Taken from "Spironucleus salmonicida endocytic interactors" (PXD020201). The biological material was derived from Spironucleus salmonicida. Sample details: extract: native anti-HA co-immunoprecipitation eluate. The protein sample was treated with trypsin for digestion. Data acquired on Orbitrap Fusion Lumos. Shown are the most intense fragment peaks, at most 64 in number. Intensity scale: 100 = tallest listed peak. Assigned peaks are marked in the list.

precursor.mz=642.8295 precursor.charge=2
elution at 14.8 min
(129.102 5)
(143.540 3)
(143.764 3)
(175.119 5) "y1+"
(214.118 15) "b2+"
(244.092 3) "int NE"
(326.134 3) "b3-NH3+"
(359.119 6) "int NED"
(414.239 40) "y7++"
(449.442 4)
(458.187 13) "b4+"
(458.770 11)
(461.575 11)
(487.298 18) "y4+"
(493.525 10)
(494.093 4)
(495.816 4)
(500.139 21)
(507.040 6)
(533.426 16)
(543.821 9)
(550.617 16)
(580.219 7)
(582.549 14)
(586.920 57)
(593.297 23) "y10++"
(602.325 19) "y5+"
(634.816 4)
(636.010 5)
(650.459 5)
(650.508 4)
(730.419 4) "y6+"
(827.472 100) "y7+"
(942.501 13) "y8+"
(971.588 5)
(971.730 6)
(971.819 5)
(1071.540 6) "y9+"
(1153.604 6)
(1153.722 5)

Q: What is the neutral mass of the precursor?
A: The value is 1283.644 Da, the product of (m/z − 1.00728) and 2.

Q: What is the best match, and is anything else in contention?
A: VNEDPKDAQIR (99%)